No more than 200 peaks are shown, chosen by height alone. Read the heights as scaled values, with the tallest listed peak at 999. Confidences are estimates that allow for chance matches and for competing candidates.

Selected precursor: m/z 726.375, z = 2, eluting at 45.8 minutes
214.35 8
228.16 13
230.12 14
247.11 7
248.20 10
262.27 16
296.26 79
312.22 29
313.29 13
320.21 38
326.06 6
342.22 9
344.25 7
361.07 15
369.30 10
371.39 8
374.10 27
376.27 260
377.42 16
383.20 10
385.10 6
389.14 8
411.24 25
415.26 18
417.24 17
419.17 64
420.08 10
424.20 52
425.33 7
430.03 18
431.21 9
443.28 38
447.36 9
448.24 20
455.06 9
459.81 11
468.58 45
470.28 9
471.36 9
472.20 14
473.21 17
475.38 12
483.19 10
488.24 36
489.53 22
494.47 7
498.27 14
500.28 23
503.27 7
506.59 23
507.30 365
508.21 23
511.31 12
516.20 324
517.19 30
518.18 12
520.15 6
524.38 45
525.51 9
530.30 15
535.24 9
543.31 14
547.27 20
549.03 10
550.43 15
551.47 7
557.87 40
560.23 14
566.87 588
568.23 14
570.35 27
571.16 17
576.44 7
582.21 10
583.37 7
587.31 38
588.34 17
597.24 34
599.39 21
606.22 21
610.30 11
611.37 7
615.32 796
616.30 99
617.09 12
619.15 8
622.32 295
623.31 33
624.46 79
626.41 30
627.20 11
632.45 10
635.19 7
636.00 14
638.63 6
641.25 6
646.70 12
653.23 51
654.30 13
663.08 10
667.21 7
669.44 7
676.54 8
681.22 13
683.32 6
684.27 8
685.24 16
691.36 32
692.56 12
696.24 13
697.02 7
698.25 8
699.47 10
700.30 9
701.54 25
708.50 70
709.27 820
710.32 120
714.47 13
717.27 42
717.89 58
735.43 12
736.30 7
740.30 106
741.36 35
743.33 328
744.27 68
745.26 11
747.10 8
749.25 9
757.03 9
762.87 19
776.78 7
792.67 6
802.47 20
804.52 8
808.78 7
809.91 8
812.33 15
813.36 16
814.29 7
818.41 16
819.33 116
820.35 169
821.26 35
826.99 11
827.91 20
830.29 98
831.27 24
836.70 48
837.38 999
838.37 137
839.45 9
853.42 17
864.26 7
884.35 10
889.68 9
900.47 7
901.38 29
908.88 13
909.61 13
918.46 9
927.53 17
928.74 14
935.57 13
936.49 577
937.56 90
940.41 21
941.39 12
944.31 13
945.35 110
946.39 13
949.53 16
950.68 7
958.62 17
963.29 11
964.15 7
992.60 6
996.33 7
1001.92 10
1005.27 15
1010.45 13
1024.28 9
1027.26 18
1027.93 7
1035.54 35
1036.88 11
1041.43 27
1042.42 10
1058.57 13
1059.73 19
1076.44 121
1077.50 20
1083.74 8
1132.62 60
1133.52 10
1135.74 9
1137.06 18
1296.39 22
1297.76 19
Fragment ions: y5+ (837.38); y4+ (709.27); b6+ (615.32); y8++ (566.87); y6+ (936.49); y2+ (507.30); b7+ (743.33); b5+ (516.20); y3+ (622.32); y1+ (376.27); y5-NH3+ (820.35); y5+ M+1 (838.37); b10+ (1076.44); y4+ M+1 (710.32); y5-H2O+ (819.33); b9+ (945.35); b6+ M+1 (616.30); b8+ (830.29); y6+ M+1 (937.56); y9++ (624.46); b7+ M+1 (744.27); y5++ (419.17); y8+ (1132.62); b3+ (320.21); a6+ (587.31); a5+ (488.24); y5-NH3+ M+1 (821.26); y7+ (1035.54); b6-H2O+ (597.24); y3+ M+1 (623.31); y4-H2O+ (691.36); b5+ M+1 (517.19); b8+ M+1 (831.27); y2+ M+1 (508.21); b10+ M+1 (1077.50); y1+ M+1 (377.42); b9+ M+1 (946.39); y8+ M+1 (1133.52)
Plausible peptides:
* FGDPVVQSDMK(tmt) - high, 99%
PTMs: a TMT 6/10/11-plex tag on K11
Elemental formula: C61[13C]4H103N14[15N]O20S
Theoretical neutral mass: 1450.7329 Da
Bond coverage: 9 of 10
Order not shown by the fragments: F1-G2

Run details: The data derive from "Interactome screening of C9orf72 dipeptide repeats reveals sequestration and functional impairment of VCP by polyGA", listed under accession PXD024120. Sample source (organism): Homo sapiens. Sample details: strain: HEK293T; material: cells; extract: streptavidin pull-down of biotinylated proteins; mixed conditions: BioID2 alone, BioID2-polyGP, -polyGA, -polyPA, -polyGR, -polyPR, pools. For digestion, trypsin was used. Peptides were fragmented with CID and the spectra were recorded on Orbitrap Fusion Lumos. Expect fragment mass errors of up to 0.5 m/z.